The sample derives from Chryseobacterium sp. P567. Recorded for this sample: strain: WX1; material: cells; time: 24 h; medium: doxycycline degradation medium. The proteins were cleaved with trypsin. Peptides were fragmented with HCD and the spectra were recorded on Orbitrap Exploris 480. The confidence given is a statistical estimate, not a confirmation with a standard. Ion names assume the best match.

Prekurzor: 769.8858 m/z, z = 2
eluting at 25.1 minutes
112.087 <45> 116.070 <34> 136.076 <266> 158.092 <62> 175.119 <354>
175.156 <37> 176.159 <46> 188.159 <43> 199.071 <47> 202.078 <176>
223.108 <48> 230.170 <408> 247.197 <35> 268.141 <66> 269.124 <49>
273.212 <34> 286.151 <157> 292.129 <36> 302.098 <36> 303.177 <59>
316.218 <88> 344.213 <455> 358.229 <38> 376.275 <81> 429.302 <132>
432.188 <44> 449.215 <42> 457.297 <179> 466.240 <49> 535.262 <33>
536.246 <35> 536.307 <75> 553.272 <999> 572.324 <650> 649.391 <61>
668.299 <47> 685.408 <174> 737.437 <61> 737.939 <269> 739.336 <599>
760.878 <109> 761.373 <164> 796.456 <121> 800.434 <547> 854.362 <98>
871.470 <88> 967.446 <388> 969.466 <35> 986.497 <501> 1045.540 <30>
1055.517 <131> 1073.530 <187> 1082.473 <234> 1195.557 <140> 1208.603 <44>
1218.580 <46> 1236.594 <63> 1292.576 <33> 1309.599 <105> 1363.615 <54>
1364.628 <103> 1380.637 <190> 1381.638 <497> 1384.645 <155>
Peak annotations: imm R-NH3 112.087 | imm Y 136.076 | y1-NH3 158.092 | y1 175.119 | tag ion 230.170 | y2-NH3 286.151 | int(YQ) 292.129 | int(DAD) 302.098 | y2 303.177 | a1 316.218 | b1 344.213 | a2 429.302 | y3-NH3 449.215 | b2 457.297 | y3 466.240 | y4-H2O 535.262 | y4-NH3 536.246 | y4 553.272 | b3 572.324 | y5 668.299 | b4 685.408 | y6 739.336 | p-H2O++ 760.878 | p-NH3++ 761.373 | b5 800.434 | y7 854.362 | b6 871.470 | y8 967.446 | b7-NH3 969.466 | b7 986.497 | a8 1045.540 | b8-H2O 1055.517 | b8 1073.530 | y9 1082.473 | y10 1195.557 | a9 1208.603 | b9-H2O 1218.580 | b9 1236.594
Top hit: [+229.1629]-NIDIDADSYQR
Certainty: 0.99
Formula: C62[13C]4H104N17[15N]O24 | Bonds covered: 10 of 10 | Precursor neutral mass: 1537.757 Da | Stretches of unproven order: none